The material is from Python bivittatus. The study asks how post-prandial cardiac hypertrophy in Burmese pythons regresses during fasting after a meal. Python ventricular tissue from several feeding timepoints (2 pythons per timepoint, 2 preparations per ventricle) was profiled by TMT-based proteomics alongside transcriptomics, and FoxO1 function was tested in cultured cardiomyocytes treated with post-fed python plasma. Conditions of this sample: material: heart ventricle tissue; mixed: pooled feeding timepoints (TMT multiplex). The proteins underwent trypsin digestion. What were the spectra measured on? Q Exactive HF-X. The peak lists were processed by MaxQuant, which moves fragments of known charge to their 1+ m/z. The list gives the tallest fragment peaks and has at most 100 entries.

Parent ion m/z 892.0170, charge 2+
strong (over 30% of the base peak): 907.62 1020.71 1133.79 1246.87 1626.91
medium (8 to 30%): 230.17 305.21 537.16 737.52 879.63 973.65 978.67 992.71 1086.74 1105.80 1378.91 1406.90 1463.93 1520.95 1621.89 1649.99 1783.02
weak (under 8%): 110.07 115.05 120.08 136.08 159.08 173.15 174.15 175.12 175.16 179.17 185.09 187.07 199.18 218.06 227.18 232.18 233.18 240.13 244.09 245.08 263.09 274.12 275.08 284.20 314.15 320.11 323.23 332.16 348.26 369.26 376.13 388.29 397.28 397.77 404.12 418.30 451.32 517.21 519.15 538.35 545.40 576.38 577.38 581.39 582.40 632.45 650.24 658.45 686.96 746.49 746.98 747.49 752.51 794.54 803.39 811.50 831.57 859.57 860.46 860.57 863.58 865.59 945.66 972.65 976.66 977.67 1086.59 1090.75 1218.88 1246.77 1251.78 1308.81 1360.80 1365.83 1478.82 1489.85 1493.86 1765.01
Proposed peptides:
1. (tmtpro)-K(tmtpro)GLLLLC(cam)GGED: 99%
Elemental formula: C66[13C]14H137N15[15N]4O23S; Precursor mass error: -0.7 ppm; Explained intensity: 65%; Bond coverage: 10 of 10; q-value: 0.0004; Protein's organism: Python bivittatus; Measured neutral mass: 1782.019 Da
Peak annotations: 1133.79 b5+, 1020.71 b4+, 1246.87 b6+, 907.62 b3+, 1783.02 precursor+, 992.71 a4+, 1105.80 a5+, 1406.90 b7+, 1378.91 a7+, 879.63 a3+, 1520.95 b9+, 1649.99 b10+, 305.21 whole tag, 737.52 b1+, 537.16 y5+, 1463.93 b8+, 404.12 internal C(cam)GGE, 1218.88 a6+, 275.08 internal C(cam)GG, 218.06 internal C(cam)G, 245.08 y2-H2O+, 794.54 b2+, 187.07 internal GE, 244.09 internal GGE, 650.24 y6+, 274.12 internal LC(cam), 519.15 y5-H2O+, 284.20 internal GLL, 397.28 internal GLLL, 115.05 internal GG, 227.18 internal LL, 263.09 y2+, 159.08 internal GE-CO, 320.11 y3+, 199.18 internal LL-CO